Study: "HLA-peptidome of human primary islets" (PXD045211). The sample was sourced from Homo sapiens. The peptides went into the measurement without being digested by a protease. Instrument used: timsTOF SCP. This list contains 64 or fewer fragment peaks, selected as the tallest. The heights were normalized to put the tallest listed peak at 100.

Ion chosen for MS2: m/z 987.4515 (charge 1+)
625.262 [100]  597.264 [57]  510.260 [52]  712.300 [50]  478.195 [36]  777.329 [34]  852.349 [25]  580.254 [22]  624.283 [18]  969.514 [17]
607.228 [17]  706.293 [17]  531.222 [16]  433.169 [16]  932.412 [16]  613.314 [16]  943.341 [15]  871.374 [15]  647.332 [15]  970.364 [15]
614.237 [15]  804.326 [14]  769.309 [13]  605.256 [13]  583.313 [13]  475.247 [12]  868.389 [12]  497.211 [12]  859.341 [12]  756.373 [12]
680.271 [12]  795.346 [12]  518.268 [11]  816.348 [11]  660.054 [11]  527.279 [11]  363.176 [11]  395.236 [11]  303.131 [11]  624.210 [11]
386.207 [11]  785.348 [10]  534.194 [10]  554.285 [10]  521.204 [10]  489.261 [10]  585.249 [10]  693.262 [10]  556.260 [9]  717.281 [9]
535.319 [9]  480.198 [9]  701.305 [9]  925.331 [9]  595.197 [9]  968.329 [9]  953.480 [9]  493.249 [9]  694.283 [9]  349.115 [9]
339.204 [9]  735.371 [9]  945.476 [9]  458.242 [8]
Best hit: SQFDFSTGV - 0.99
Modifications: none
Chemical formula: C44H62N10O16
Share of listed intensity explained: 35%
Cleavages seen: 4 of 8
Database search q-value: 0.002
Order not shown by the fragments: S1-F3, T7-V9
Peak annotations: 363.176 is b3, 478.195 is b4, 497.211 is FDFS internal, 510.260 is y5, 597.264 is a5, 625.262 is b5, 694.283 is b6-H2O, 712.300 is b6, 795.346 is b7-H2O, 852.349 is b8-H2O